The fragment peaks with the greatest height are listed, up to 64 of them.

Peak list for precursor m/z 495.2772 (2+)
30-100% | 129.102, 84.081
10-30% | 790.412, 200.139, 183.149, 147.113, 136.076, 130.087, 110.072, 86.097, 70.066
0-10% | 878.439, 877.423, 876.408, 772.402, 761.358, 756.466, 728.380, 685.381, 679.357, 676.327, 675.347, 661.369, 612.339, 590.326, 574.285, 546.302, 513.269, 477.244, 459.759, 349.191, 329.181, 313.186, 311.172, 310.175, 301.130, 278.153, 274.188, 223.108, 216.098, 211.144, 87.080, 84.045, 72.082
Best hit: AKEALQAMK
Estimated probability: 0.99
PTMs: none
Chemical formula: C42H76N12O13S
Mass error: +2.3 ppm
Intensity explained: 67%
Backbone bonds with an ion: 8 of 8
Taxon: Mus musculus
Order not shown by the fragments: none
Assignments: Imm-E-18 (84.045), Imm-K-17 (84.081), Imm-L/I (86.097), y1-18 (129.102), y1-17 (130.087), y1 (147.113), b2 (200.139), y2 (278.153), b3-18 (311.172), internal-ALQ (313.186), b3 (329.181), y3 (349.191), y8(2+) (459.759), y4 (477.244), y5 (590.326), y6 (661.369), y7-18 (772.402), y7 (790.412)

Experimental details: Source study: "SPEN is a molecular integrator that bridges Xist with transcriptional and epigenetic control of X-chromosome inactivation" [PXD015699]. Biological source: Mus musculus. Conditions of this sample: material: nuclear extract; extract: GFP-trap immunoprecipitate. The proteins were cleaved with trypsin. Spectra were recorded on Q Exactive HF-X using HCD fragmentation.